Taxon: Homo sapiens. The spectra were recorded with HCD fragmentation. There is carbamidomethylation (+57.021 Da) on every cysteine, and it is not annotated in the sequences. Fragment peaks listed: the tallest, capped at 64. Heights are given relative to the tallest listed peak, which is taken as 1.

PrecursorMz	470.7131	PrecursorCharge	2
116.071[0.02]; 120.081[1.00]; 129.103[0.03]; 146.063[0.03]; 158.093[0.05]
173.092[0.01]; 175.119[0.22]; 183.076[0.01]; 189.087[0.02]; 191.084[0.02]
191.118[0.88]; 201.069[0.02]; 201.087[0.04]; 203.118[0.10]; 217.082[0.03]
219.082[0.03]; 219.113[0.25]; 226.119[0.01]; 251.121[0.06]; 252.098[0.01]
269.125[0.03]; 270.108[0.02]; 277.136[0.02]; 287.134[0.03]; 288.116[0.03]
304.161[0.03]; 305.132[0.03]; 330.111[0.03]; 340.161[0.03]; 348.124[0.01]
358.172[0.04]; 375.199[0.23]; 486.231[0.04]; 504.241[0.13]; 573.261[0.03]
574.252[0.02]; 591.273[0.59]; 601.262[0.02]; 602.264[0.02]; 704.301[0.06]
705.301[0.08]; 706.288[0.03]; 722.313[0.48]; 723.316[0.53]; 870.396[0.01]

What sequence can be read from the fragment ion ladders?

The precursor at m/z 470.7131 with charge 2+ has a neutral mass of 939.412 Da.

y series | from C-terminus | start H2O + H+ (19.018):
y1 175.119: +156.101 = R
y2 304.161: +129.042 = E
y3 375.199: +71.038 = A
y4 504.241: +129.042 = E
y5 591.273: +87.032 = S
y6 722.313: +131.040 = M
Remainder from the last y ion to MH+: 218.11 = a gap consistent with A + F

Partial sequence: [gap 218.11]MSEAER.

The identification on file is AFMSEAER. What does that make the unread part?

Gap 218.11 -> AF (218.106)
Peptide mass: 939.412 Da (calculated).

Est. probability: 0.99
Identified fragments:
120.081 imm. F
191.118 a2+
591.273 y5+
722.313 y6+
219.113 b2+
375.199 y3+
175.119 y1+
504.241 y4+
704.301 y6-H2O+
158.093 y1-NH3+
358.172 y3-NH3+
201.087 internal EA
486.231 y4-H2O+
217.082 internal SE
219.082 internal MS
304.161 y2+
287.134 y2-NH3+
330.111 internal MSE-H2O
573.261 y5-H2O+
191.084 internal MS-CO
574.252 y5-NH3+
189.087 internal SE-CO
201.069 internal MS-H2O
173.092 internal EA-CO
183.076 internal EA-H2O
348.124 internal MSE